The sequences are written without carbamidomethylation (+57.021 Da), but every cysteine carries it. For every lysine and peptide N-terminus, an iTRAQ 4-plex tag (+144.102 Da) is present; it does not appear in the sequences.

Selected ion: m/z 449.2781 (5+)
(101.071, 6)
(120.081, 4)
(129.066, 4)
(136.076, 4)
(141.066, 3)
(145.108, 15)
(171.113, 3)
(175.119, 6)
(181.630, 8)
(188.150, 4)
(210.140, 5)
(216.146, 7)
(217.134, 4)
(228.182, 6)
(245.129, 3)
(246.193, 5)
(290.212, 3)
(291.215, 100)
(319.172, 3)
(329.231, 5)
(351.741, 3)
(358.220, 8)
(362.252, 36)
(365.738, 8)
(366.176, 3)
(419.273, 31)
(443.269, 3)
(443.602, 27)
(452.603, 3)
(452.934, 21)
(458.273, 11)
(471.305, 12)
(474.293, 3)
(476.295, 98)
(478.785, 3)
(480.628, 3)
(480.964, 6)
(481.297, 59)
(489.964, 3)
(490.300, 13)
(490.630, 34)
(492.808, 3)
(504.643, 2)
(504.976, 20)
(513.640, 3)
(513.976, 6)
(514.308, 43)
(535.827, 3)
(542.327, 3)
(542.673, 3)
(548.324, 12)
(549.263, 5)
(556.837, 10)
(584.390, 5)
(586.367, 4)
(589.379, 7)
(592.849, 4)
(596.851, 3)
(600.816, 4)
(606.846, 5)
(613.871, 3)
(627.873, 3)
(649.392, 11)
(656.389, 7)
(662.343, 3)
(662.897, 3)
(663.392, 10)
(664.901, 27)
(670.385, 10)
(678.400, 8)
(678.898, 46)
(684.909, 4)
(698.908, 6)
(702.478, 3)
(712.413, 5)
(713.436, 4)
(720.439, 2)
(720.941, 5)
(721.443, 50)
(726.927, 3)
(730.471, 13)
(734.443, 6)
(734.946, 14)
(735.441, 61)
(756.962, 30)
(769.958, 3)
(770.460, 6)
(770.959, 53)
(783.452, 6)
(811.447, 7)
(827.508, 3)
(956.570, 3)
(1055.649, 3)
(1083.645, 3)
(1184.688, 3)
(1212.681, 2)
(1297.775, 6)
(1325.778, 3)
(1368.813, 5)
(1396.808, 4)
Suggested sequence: ALEKPERPFLAILGGAK
Conf.: very strong, 99%
Calculated monoisotopic mass: 2241.3574 Da | Mass error: -1.5 ppm | Share of listed intensity explained: 62% | Cleavages seen: 14 of 16 | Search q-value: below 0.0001 | Source protein: Phosphoglycerate kinase 2 (Pgk2, P09041) | Location: 200-216 | Species: Mus musculus
Explained peaks: 101.071: internal GA-CO; 120.081: imm(F); 129.066: internal GA; 145.108: cleaved tag; 171.113: internal LG; 181.630: y2²⁺; 188.150: a1; 210.140: y3²⁺; 216.146: b1; 217.134: internal PF-CO; 245.129: internal PF; 291.215: y1; 329.231: b2; 362.252: y2; 365.738: b4²⁺; 419.273: y3; 452.934: b9³⁺; 458.273: b3; 476.295: y4; 478.785: b6²⁺; 490.630: b10³⁺; 504.976: y13³⁺; 514.308: b11³⁺; 548.324: b7-NH3²⁺; 556.837: b7²⁺; 589.379: y5; 596.851: b8-NH3²⁺; 670.385: b9-NH3²⁺; 678.898: b9²⁺; 702.478: a4; 726.927: b10-NH3²⁺; 730.471: b4; 735.441: b10²⁺; 756.962: y13²⁺; 770.959: b11²⁺; 956.570: b6

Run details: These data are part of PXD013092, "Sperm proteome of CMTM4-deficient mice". The biological source of the sample is Mus musculus. The sample: material: sperm; itraq mix: Cmtm4 knockout and wild type. The digest was prepared with trypsin. MS instrument: Q Exactive.